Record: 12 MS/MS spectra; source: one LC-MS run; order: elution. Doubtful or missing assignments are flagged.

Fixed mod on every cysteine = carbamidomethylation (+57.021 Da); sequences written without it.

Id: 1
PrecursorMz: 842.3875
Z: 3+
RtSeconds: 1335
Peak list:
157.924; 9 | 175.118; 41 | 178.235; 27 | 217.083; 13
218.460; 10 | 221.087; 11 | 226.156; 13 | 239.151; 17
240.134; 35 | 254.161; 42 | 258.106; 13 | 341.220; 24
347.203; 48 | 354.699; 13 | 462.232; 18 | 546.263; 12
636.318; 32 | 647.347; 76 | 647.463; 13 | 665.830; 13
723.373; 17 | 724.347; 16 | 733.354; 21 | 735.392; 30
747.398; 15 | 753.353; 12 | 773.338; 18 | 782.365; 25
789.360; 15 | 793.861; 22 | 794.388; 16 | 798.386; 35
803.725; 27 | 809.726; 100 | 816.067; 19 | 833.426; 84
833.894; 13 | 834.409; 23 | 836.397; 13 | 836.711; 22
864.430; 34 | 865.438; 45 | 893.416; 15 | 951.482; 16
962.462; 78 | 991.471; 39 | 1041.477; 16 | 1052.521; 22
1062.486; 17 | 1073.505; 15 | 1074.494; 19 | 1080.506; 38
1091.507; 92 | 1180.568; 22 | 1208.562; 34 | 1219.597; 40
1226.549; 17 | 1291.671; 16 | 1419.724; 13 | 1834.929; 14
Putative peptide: RPQANS[+79.9663]VESEQKEEWGKDTAR
ID confidence: 0.99
Calculated monoisotopic mass: 2524.1344 Da
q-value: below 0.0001
Fragment annotation:
  175.12 y1
  217.08 internal ES
  254.16 b2
  258.11 internal EQ
  347.20 y3
  462.23 y4
  546.26 y9^2
  636.32 b6-H3PO4
  647.35 y6
  665.83 y11-NH3^2
  733.35 b13-H3PO4^2
  735.39 b7-H3PO4
  773.34 b13-H2O^2
  782.37 y13^2
  809.73 precursor-H3PO4^3
  833.43 y7
  836.40 precursor-H2O^3
  836.71 precursor-NH3^3
  864.43 b8-H3PO4
  951.48 b9-H3PO4
  962.46 y8
  1073.51 y9-H2O
  1074.49 y9-NH3
  1080.51 b10-H3PO4
  1091.51 y9
  1208.56 b11-H3PO4
  1219.60 y10

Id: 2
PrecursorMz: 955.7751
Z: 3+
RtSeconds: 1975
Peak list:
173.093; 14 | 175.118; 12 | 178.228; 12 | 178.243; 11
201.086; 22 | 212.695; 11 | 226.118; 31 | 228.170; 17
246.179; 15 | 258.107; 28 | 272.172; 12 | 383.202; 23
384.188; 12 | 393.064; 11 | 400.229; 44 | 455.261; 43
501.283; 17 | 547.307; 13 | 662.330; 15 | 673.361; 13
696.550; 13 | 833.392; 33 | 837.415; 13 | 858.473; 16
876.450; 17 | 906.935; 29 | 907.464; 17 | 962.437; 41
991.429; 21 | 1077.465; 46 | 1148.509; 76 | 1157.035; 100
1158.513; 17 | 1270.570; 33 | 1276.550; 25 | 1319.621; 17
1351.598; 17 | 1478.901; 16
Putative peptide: VKSGT[+79.9663]PPRPGSVTNMQADECTATPQR
ID confidence: 0.60
Other contenders: VKS[+79.9663]GTPPRPGSVTNMQADECTATPQR - 0.30
Fragment annotation (first sequence):
  173.09 internal TA
  175.12 y1
  226.12 internal PQ
  228.17 b2
  383.20 y3-NH3
  400.23 y3
  455.26 b5-H3PO4
  501.28 y4
  673.36 y6
  833.39 y7
  962.44 y8
  1077.47 y9
  1148.51 y10
  1157.04 y21^2
  1270.57 y24-H3PO4^2
  1276.55 y11

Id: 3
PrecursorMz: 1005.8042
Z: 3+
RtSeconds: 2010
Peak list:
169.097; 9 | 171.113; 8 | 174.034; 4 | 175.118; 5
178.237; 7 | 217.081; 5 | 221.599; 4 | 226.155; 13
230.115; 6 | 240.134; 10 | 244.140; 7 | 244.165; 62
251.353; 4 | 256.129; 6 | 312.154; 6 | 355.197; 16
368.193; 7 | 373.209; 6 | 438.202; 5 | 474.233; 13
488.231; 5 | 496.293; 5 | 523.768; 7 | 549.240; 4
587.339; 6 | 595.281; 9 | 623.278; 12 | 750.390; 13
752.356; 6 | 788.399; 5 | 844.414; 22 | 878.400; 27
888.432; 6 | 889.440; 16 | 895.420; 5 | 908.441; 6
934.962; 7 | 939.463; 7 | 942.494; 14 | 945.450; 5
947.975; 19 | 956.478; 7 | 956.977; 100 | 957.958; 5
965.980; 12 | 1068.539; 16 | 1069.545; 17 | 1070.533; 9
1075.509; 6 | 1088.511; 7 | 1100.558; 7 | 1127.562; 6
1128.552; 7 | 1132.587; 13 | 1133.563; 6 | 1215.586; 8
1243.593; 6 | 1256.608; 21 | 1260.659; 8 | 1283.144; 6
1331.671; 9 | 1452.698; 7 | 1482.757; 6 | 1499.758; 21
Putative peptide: TPGPPSSQGS[+79.9663]PVDTQPAAQKDSSQTLEPK
ID confidence: 0.80
Fragment annotation:
  171.11 a2
  226.16 y2-H2O
  240.13 internal PAA
  244.17 y2
  256.13 b3
  312.15 internal PVD
  355.20 y3-H2O
  368.19 internal QPAA
  373.21 y3
  587.34 y5
  750.39 y14^2
  752.36 b8
  878.40 b10-H3PO4
  1132.59 y10
  1243.59 y11-NH3
  1260.66 y11
  1283.14 y25-H3PO4^2
  1331.67 y12
  1482.76 y14-NH3
  1499.76 y14

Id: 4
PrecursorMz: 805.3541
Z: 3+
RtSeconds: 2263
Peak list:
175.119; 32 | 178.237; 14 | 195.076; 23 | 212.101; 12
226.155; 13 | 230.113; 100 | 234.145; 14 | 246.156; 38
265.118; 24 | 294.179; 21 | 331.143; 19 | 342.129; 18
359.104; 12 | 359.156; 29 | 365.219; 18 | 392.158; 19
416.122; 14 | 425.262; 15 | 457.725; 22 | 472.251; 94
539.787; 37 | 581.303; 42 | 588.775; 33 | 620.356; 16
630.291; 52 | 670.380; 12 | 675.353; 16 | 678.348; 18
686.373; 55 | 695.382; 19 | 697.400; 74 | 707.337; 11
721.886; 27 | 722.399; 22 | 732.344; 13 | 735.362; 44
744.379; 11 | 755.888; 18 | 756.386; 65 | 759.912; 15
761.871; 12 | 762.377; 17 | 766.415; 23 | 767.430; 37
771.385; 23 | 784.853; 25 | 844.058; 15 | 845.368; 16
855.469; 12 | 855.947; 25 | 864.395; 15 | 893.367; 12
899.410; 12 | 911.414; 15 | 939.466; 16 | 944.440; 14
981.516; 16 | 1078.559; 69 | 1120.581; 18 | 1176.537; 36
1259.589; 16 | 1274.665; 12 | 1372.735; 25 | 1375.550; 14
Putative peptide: TQESCGIAPLT[+79.9663]PSQS[+79.9663]PKPEAR
ID confidence: 0.99
Calculated monoisotopic mass: 2413.0386 Da
Fragment annotation:
  175.12 y1
  212.10 b2-H2O
  226.16 internal PK
  230.11 b2
  246.16 y2
  331.14 internal CGI
  342.13 b3-NH3
  359.16 b3
  392.16 internal PLT[+79.9663]
  472.25 y4
  539.79 y10-H3PO4^2
  588.78 y10^2
  630.29 y11-H3PO4^2
  697.40 y6
  735.36 y13-H3PO4^2
  766.42 y7-H3PO4
  864.40 y7
  981.52 y9-H3PO4
  1078.56 y10-H3PO4
  1176.54 y10

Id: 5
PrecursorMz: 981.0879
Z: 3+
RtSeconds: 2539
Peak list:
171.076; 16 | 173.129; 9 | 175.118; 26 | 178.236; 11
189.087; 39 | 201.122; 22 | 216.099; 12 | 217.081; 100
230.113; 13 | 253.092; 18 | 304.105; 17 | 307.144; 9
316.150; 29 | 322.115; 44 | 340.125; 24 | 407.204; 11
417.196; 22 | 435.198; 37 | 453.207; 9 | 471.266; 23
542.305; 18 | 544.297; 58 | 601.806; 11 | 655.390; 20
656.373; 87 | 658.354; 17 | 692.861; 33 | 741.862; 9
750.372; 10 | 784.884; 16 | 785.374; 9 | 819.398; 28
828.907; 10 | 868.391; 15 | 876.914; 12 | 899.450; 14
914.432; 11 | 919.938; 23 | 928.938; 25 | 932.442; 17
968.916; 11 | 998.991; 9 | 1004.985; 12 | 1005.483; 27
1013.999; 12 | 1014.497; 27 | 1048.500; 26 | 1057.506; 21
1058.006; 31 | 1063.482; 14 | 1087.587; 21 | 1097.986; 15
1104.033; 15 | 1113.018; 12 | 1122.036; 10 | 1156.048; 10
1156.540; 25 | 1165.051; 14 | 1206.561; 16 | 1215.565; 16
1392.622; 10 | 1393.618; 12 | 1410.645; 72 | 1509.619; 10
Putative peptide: SEVTSQS[+79.9663]GLSNSSDS[+79.9663]LDSSTRPPSVTR
ID confidence: 0.25
Other contenders: SEVTS[+79.9663]QSGLSNSSDS[+79.9663]LDSSTRPPSVTR - 0.20; SEVTSQSGLS[+79.9663]NSSDS[+79.9663]LDSSTRPPSVTR - 0.15; SEVTSQSGLSNSS[+79.9663]DS[+79.9663]LDSSTRPPSVTR - 0.15
Fragment annotation (first sequence):
  175.12 y1
  189.09 a2
  217.08 b2
  316.15 b3
  417.20 b4
  544.30 y10^2
  601.81 y11^2
  656.37 y6
  658.35 y12^2
  692.86 y13-H3PO4^2
  750.37 y14-H3PO4^2
  1063.48 y20-NH3^2
  1087.59 y10

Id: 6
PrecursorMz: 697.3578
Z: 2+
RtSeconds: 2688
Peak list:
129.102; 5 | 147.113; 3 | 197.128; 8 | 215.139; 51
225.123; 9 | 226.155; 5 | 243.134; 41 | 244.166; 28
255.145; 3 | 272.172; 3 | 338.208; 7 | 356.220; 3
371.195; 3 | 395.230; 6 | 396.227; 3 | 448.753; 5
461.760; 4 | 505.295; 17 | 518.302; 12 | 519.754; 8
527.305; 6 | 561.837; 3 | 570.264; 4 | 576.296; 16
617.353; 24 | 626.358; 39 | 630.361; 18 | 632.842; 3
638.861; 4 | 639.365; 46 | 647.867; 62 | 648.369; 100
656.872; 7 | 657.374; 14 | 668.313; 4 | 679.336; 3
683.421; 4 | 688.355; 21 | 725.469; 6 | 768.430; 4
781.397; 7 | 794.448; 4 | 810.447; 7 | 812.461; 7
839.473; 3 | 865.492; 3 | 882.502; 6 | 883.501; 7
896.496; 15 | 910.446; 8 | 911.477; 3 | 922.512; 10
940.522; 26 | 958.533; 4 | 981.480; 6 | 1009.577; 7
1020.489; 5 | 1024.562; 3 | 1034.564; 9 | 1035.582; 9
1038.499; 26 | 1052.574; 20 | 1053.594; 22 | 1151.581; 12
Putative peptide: ELLGAELRTS[+79.9663]PK
ID confidence: 0.90
Other contenders: ELLGAELRT[+79.9663]SPK - 0.10
Calculated monoisotopic mass: 1392.7014 Da
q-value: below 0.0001
Fragment annotation (first sequence):
  129.10 y1-H2O
  147.11 y1
  215.14 a2
  225.12 b2-H2O
  226.16 y2-H2O
  243.13 b2
  244.17 y2
  338.21 b3-H2O
  356.22 b3
  371.20 internal LGAE
  395.23 b4-H2O
  519.75 y9^2
  527.31 y10-H3PO4^2
  576.30 y10^2
  632.84 y11^2
  648.37 precursor-H3PO4^2
  668.31 y5
  683.42 y6-H3PO4
  688.36 precursor-H2O^2
  781.40 y6
  812.46 y7-H3PO4
  865.49 b8-NH3
  882.50 b8
  883.50 y8-H3PO4
  910.45 y7
  940.52 y9-H3PO4
  981.48 y8
  1020.49 y9-H2O
  1038.50 y9
  1052.57 b10-H3PO4
  1053.59 y10-H3PO4
  1151.58 y10

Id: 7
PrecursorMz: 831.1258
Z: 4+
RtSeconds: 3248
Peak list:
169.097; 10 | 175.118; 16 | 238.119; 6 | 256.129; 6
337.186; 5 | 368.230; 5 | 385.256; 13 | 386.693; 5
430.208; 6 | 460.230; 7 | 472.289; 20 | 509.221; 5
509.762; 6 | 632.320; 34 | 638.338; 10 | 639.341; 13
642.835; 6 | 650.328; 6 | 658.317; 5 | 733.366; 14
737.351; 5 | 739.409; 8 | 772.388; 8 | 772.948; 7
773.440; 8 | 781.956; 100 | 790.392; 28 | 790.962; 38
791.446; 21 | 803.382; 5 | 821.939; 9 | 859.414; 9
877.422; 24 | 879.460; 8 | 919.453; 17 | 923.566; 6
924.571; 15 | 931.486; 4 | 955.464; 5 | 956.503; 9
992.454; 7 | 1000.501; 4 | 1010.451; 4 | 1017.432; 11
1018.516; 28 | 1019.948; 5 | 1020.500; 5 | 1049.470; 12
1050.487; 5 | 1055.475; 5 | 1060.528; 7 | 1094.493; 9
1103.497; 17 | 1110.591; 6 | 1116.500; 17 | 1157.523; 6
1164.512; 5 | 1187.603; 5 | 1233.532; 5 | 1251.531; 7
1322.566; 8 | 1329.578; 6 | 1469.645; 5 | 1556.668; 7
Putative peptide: SKKYS[+79.9663]DVEVPASVTGHSFASDGDSGTCSPLR
ID confidence: 0.50
Other contenders: S[+79.9663]KKYSDVEVPASVTGHSFASDGDSGTCSPLR - 0.50
Fragment annotation (first sequence):
  169.10 internal PA
  175.12 y1
  238.12 internal PAS-H2O
  256.13 internal PAS
  368.23 y3-NH3
  385.26 y3
  386.69 y7-H2O^2
  430.21 y8-H2O^2
  460.23 b8-H3PO4^2
  472.29 y4
  509.22 b8^2
  509.76 b9-H3PO4^2
  632.32 y5
  733.37 y6
  790.39 y7
  859.41 y8-H2O
  877.42 y8
  919.45 b8-H3PO4
  992.45 y9
  1010.45 y20-H2O^2
  1017.43 b8
  1018.52 b9-H3PO4
  1049.47 y10
  1094.49 y22-H2O^2
  1103.50 y22^2
  1116.50 b9
  1251.53 y12
  1322.57 y13
  1469.65 y14
  1556.67 y15

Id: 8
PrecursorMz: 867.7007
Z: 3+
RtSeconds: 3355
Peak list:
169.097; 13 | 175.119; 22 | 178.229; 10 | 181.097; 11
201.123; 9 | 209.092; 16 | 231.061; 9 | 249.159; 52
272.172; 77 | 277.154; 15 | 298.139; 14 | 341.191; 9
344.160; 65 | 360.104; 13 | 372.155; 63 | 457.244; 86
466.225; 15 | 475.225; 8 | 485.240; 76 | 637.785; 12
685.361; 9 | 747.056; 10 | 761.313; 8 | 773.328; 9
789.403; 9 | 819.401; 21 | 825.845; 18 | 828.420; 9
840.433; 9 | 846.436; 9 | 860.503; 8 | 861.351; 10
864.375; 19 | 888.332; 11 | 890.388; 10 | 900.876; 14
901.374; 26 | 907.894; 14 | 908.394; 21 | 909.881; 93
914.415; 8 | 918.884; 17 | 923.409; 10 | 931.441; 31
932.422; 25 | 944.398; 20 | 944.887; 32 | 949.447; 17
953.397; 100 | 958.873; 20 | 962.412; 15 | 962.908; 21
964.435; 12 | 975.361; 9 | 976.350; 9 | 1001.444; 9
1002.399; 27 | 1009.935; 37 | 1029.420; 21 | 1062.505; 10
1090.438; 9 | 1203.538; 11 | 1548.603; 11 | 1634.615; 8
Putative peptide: [-17.0265]-QPYLLSPAESCPMDHHRCS[+79.9663]PR
ID confidence: 0.99
Calculated monoisotopic mass: 2600.0760 Da
Fragment annotation:
  169.10 internal PA
  175.12 y1
  181.10 a2
  201.12 internal LS
  209.09 b2
  249.16 internal YL-CO
  272.17 y2
  277.15 internal YL
  298.14 internal PAE
  341.19 y3-H3PO4
  344.16 a3
  372.16 b3
  457.24 a4
  466.23 y7-H3PO4^2
  485.24 b4
  637.79 y10-H3PO4^2
  685.36 b6
  761.31 y12-H3PO4^2
  825.85 y13-H3PO4^2
  861.35 y14-H3PO4^2
  909.88 y15-H3PO4^2
  931.44 y7-H3PO4
  953.40 y16-H3PO4^2
  958.87 y15^2
  1009.94 y17-H3PO4^2
  1029.42 y7

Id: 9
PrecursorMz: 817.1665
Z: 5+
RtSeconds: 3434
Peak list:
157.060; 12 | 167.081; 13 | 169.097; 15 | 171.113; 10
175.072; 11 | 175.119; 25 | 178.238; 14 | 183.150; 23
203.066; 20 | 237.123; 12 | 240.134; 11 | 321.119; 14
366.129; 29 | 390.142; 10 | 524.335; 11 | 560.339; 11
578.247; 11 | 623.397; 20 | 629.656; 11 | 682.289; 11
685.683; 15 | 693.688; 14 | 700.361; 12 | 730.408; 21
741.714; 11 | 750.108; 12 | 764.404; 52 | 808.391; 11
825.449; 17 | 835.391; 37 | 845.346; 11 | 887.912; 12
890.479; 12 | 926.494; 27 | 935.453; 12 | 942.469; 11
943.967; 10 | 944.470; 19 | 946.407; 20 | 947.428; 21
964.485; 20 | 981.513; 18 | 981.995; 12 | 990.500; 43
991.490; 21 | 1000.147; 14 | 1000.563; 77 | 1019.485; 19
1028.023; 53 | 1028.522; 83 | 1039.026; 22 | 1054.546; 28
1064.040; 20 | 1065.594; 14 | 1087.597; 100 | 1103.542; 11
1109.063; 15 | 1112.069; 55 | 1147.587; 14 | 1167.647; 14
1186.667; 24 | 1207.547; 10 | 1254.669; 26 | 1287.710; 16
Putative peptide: SDYATYSNSNHAAPSSNAS[+79.9663]PPEGFASHSLQTSDVVIHR
ID confidence: 0.50
Other contenders: SDYATY[+79.9663]SNSNHAAPSSNASPPEGFASHSLQTSDVVIHR - 0.10; SDYATYS[+79.9663]NSNHAAPSSNASPPEGFASHSLQTSDVVIHR - 0.10; SDYAT[+79.9663]YSNSNHAAPSSNASPPEGFASHSLQTSDVVIHR - 0.05
Fragment annotation (first sequence):
  175.07 a2
  175.12 y1
  203.07 b2
  240.13 internal AAP
  366.13 b3
  524.34 y4
  623.40 y5
  825.45 y7
  926.49 y8
  982.00 y18-NH3^2
  990.50 y18^2
  1039.03 y19^2
  1109.06 y21-H3PO4^2
  1167.65 y10
  1254.67 y11

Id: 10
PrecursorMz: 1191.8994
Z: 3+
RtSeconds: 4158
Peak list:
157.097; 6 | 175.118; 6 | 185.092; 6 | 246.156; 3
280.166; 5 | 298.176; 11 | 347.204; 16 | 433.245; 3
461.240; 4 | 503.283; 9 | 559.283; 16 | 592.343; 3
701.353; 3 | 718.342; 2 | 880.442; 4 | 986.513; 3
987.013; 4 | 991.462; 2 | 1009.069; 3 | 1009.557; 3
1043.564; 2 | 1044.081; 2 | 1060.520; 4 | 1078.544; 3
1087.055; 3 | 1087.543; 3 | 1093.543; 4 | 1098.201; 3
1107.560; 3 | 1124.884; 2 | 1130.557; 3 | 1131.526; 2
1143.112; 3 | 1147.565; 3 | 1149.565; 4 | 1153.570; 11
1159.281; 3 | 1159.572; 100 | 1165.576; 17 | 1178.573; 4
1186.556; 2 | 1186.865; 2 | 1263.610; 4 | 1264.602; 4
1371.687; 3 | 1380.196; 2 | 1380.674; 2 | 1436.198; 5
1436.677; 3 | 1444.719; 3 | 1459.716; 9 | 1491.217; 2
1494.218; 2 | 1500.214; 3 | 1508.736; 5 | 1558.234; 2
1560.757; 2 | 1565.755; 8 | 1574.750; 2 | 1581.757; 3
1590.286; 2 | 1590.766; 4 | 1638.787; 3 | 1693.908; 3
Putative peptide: SPLYQECLLAEAEGRPLREPGSSHLGS[+79.9663]PDTAR
ID confidence: 0.75
Other contenders: SPLYQECLLAEAEGRPLREPGSS[+79.9663]HLGSPDTAR - 0.10; SPLYQECLLAEAEGRPLREPGS[+79.9663]SHLGSPDTAR - 0.05
Fragment annotation (first sequence):
  157.10 a2
  175.12 y1
  185.09 b2
  246.16 y2
  280.17 b3-H2O
  298.18 b3
  347.20 y3
  433.25 a4
  461.24 b4
  559.28 y5
  718.34 b6
  986.51 y19-H3PO4^2
  987.01 y19-H3PO4^2 isotope
  991.46 b8
  1263.61 y13-H3PO4

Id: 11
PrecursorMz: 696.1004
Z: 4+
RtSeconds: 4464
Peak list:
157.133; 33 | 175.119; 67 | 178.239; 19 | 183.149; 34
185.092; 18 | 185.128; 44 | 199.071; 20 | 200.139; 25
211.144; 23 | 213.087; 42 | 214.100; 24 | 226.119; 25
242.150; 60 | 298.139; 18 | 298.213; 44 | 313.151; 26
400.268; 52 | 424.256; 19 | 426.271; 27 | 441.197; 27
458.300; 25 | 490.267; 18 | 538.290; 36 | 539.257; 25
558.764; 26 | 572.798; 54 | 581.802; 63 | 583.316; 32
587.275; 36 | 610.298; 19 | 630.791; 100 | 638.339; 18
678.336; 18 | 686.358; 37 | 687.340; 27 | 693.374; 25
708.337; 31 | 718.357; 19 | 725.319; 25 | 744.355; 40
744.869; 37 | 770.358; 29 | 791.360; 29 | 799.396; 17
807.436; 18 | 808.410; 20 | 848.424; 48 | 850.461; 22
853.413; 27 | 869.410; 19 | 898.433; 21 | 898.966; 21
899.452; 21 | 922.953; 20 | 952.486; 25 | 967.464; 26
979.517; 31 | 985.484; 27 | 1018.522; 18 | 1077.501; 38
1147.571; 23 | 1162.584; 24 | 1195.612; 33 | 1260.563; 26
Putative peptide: ALIQPSQCSPLVNISGPLDHSS[+79.9663]PKR
ID confidence: 0.80
Other contenders: ALIQPSQCSPLVNISGPLDHS[+79.9663]SPKR - 0.20
Fragment annotation (first sequence):
  157.13 a2
  175.12 y1
  183.15 internal PL-CO
  185.09 internal PS
  185.13 b2
  211.14 internal PL
  226.12 internal QP
  242.15 internal IQ
  298.21 b3
  313.15 internal QPS
  400.27 y3
  424.26 internal PLVN
  426.27 b4
  538.29 y10-H3PO4^2
  558.76 y9^2
  581.80 y11-H3PO4^2
  587.28 y10^2
  630.79 y11^2
  638.34 y12-H3PO4^2
  678.34 y12-H2O^2
  687.34 y12^2
  693.37 y6-H3PO4
  744.36 y13^2
  791.36 y6
  808.41 y7-H3PO4
  898.43 b8
  898.97 y16^2
  967.46 b9-H2O
  985.48 b9
  1077.50 y19-H2O^2
  1162.58 y11-H3PO4
  1195.61 b11
  1260.56 y11

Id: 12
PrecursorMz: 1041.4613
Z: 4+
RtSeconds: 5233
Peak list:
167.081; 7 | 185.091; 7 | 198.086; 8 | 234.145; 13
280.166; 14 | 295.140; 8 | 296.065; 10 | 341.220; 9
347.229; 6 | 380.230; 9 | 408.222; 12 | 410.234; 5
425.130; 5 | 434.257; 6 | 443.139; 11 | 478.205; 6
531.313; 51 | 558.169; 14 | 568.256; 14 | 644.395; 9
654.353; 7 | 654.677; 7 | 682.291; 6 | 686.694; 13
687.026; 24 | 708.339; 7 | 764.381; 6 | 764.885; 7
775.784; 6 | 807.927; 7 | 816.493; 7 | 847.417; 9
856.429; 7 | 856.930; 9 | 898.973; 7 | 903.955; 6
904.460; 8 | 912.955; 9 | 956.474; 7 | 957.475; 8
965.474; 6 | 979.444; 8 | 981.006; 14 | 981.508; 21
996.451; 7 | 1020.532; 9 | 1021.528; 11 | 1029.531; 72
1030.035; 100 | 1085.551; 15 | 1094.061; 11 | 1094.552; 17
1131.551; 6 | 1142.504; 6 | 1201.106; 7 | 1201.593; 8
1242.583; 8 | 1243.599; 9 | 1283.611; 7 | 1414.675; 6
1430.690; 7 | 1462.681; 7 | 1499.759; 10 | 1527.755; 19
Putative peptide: AGS[+79.9663]PLCNSNLQDS[+79.9663]EEDVEPPSYHLFREDATLPSLSK
ID confidence: 0.70
Other contenders: AGS[+79.9663]PLCNS[+79.9663]NLQDSEEDVEPPSYHLFREDATLPSLSK - 0.20
Fragment annotation (first sequence):
  198.09 b3-H3PO4
  234.15 y2
  295.14 b4-H3PO4
  296.07 b3
  347.23 y3
  408.22 b5-H3PO4
  434.26 y4
  531.31 y5
  568.26 b6-H3PO4
  644.40 y6
  654.35 y17^3
  682.29 b7-H3PO4
  686.69 y18^3
  687.03 y18^3 isotope
  816.49 y8
  981.01 y17^2
  981.51 y17^2 isotope
  996.45 b10-H3PO4
  1020.53 y18-H2O^2
  1029.53 y18^2
  1030.04 y18^2 isotope
  1085.55 y19-NH3^2
  1094.06 y19^2
  1201.11 y21^2

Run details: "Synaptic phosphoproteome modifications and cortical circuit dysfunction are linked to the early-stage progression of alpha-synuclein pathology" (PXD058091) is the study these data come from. Source organism: Mus musculus. Recorded for this sample: strain: C57; material: sensorimotor cortex homogenate; treatment: alpha-synuclein preformed fibrils; time: 3 months post-injection; extract: phosphopeptide enrichment (PolyMAC). Cleavage enzyme: trypsin. Instrument: Orbitrap Fusion Lumos; fragmentation: HCD.